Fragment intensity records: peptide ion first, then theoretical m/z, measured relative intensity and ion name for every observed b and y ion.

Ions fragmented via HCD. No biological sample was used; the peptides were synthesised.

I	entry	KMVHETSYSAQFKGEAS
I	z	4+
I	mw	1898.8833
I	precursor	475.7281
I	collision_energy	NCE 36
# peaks
> [106.05] 1000 y1
> [177.09] 122 y2
> [248.64] 31 b4^2+
> [260.14] 26 b2
> [313.16] 65 b5^2+
> [319.66] 11 y6^2+
> [355.17] 64 b9^3+
> [359.21] 56 b3
> [363.68] 85 b6^2+
> [383.69] 61 y7^2+
> [407.20] 142 b7^2+
> [462.72] 15 y9^2+
> [488.73] 127 b8^2+
> [491.25] 87 y5
> [496.27] 95 b4
> [513.25] 15 b13^3+
> [532.25] 181 b9^2+
> [567.77] 58 b10^2+
> [625.31] 51 b5
> [631.80] 37 b11^2+
> [638.31] 138 y6
> [705.33] 23 b12^2+
> [726.36] 26 b6
> [766.37] 41 y7
> [813.39] 68 b7
> [976.46] 29 b8
> [1063.49] 23 b9
> [1134.52] 19 b10

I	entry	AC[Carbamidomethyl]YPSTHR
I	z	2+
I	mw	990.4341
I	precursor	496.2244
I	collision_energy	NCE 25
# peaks
> [232.08] 642 b2
> [380.69] 303 y6^2+
> [395.14] 112 b3
> [460.71] 118 y7^2+
> [500.26] 118 y4
> [597.31] 1000 y5
> [760.37] 670 y6

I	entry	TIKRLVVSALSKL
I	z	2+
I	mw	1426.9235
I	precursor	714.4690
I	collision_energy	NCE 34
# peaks
> [132.10] 257 y1
> [215.14] 239 b2
> [260.20] 754 y2
> [347.23] 350 y3
> [460.31] 88 y4
> [484.82] 109 b9^2+
> [541.36] 114 b10^2+
> [618.38] 118 y6
> [648.92] 243 b12^2+
> [711.49] 184 b6
> [810.56] 276 b7
> [897.59] 108 b8
> [968.63] 629 b9
> [1081.71] 1000 b10
> [1168.74] 683 b11

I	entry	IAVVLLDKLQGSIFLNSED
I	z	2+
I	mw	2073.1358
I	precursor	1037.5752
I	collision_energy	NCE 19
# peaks
> [263.09] 107 y2
> [284.20] 101 b3
> [350.12] 118 y3
> [383.27] 260 b4
> [464.16] 431 y4
> [496.35] 156 b5
> [577.25] 359 y5
> [609.43] 185 b6
> [675.92] 106 b13^2+
> [724.31] 677 y6
> [724.46] 139 b7
> [749.46] 143 b14^2+
> [837.40] 196 y7
> [863.02] 166 b16^2+
> [965.64] 415 b9
> [981.45] 570 y9
> [1093.70] 1000 b10
> [1109.51] 175 y10
> [1150.72] 157 b11
> [1350.84] 646 b13
> [1465.72] 121 y13
> [1497.90] 386 b14
> [1610.99] 318 b15
> [1691.89] 119 y15

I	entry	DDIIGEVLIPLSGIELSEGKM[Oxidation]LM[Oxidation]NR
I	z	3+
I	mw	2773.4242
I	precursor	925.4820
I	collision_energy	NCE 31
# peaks
> [175.12] 29 y1
> [231.06] 163 b2
> [289.16] 20 y2
> [344.15] 908 b3
> [436.20] 27 y3
> [457.23] 164 b4
> [514.25] 95 b5
> [549.28] 28 y4
> [605.80] 7 y10^2+
> [643.29] 174 b6
> [670.32] 7 y11^2+
> [696.32] 31 y5
> [726.86] 5 y12^2+
> [742.36] 156 b7
> [755.37] 39 y13^2+
> [798.89] 72 y14^2+
> [824.41] 9 y6
> [855.43] 96 y15^2+
> [855.45] 96 b8
> [881.43] 55 y7
> [903.96] 1000 y16^2+
> [960.50] 257 y17^2+
> [968.53] 16 b9
> [1010.48] 24 y8
> [1017.04] 212 y18^2+
> [1066.58] 102 y19^2+
> [1097.51] 59 y9
> [1131.10] 30 y20^2+
> [1159.61] 156 y21^2+
> [1210.59] 31 y10
> [1216.15] 28 y22^2+
> [1339.63] 49 y11
> [1452.72] 11 y12
> [1509.74] 26 y13
> [1596.77] 22 y14
> [1709.86] 9 y15
> [1806.91] 94 y16

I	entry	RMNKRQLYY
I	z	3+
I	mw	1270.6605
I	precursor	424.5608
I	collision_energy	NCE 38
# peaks
> [182.08] 706 y1
> [288.15] 114 b2
> [343.70] 877 b5^2+
> [345.14] 101 y2
> [402.19] 134 b3
> [407.73] 1000 b6^2+
> [458.23] 187 y3
> [464.27] 509 b7^2+
> [530.29] 122 b4
> [545.80] 172 b8^2+
> [686.39] 45 b5
> [742.39] 18 y5
> [814.45] 36 b6
> [927.53] 29 b7

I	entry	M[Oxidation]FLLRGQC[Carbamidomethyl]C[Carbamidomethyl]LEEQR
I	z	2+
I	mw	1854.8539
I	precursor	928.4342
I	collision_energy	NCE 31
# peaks
> [175.12] 451 y1
> [295.11] 130 b2
> [303.18] 1000 y2
> [408.20] 277 b3
> [432.22] 380 y3
> [712.83] 82 b11^2+
> [854.92] 214 y13^2+
> [994.41] 118 y7
> [1122.47] 98 y8
> [1179.49] 538 y9
> [1424.65] 106 b11
> [1553.69] 255 b12